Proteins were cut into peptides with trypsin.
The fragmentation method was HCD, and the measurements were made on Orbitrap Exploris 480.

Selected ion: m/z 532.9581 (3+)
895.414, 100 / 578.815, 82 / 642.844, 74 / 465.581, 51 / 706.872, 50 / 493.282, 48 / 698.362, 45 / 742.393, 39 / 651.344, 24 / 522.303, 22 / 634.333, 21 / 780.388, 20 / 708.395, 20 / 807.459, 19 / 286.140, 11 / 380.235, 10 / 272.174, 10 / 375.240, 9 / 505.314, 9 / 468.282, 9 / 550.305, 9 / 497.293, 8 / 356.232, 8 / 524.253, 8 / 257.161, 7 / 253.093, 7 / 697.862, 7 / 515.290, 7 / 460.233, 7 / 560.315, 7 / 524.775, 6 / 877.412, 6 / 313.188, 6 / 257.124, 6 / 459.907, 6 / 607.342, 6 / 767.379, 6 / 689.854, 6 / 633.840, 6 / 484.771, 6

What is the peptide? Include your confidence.
LAQQGNPEAIRFPR
Probability: 99%

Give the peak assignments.
m/z 257.124: int(QQ)
m/z 272.174: y2
m/z 313.188: b3
m/z 380.235: y6++
m/z 484.771: y8-NH3++
m/z 493.282: y8++
m/z 550.305: y9++
m/z 578.815: y10++
m/z 633.840: y11-H2O++
m/z 634.333: y11-NH3++
m/z 642.844: y11++
m/z 697.862: y12-H2O++
m/z 698.362: y12-NH3++
m/z 706.872: y12++
m/z 742.393: y13++

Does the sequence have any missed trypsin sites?
n = 1; after R11.

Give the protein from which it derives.
tRNA N6-adenosine threonylcarbamoyltransferase (tsaD, A0AAE6KRH1), residues 186 to 199.